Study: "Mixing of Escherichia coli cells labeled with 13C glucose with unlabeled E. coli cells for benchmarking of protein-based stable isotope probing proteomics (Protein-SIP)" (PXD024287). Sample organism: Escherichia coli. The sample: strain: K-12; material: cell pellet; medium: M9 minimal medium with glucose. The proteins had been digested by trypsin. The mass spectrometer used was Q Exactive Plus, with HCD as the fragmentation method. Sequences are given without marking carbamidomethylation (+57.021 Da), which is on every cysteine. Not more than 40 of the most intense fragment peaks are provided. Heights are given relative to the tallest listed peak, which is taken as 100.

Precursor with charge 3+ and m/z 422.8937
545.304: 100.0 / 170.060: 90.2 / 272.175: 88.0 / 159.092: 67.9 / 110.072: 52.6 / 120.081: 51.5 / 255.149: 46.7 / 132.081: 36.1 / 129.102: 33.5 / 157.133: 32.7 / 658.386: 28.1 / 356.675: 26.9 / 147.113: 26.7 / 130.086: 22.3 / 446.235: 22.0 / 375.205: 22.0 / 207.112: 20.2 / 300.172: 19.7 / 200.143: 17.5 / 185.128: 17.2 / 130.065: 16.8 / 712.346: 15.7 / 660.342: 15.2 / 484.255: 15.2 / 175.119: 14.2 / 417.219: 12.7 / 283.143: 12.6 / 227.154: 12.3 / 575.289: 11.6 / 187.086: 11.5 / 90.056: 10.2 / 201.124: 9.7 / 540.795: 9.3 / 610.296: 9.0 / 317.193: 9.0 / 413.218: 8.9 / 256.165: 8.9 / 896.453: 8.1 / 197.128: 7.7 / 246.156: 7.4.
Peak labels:
- a2, 272.175
- imm(W), 159.092
- imm(H), 110.072
- y1-H2O, 129.102
- y6^2+, 356.675
- y1, 147.113
- y1-NH3, 130.086
- y3, 375.205
- b2, 300.172
- y6, 712.346
- y9^2+, 484.255
- prec-NH3^3+, 417.219
- y5, 575.289
- y10^2+, 540.795
- y7^2+, 413.218
- int. LAA, 256.165
- y8, 896.453
Top hit: WLAAIHAEPMK
Reliability: 99%
PTMs: none | Explained intensity: 43% | Protein: Protein translocase subunit SecD (secD, P0AG91) | Protein's organism: Escherichia coli | Precursor neutral mass: 1265.659 Da
Probable second peptide in the scan: WIVEAAR [z=2] - y1 175.119, y2 246.156, y3 317.193, y4 446.235, y5 545.304, y6 658.386